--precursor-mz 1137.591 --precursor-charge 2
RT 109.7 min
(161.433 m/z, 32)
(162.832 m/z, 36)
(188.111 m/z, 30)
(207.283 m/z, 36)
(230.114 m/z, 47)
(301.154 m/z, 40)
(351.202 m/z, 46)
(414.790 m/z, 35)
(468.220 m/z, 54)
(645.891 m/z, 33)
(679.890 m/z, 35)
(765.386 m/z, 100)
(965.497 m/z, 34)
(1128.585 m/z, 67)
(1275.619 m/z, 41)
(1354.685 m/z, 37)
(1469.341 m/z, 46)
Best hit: TGAAGQIAYSLLYSIGNGSVFGK, probability 90%
Modified residues: none | Elemental formula: C103H160N26O32 | Intensity explained: 52% | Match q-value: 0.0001 | Source protein: Malate dehydrogenase, cytoplasmic (MDH1, P40925) | Residues: 10-32
Peaks accounted for: 351.202 -> y3 +FGK, 765.386 -> y8, 965.497 -> y10 +SI, 1128.585 -> y11 +Y, 230.114 -> b3 +TGA, 301.154 -> b4 +A, 468.220 -> b6-H2O

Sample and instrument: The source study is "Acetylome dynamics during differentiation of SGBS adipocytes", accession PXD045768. The sample was obtained from Homo sapiens. Proteins were proteolysed with trypsin. Instrument of acquisition: Q Exactive HF.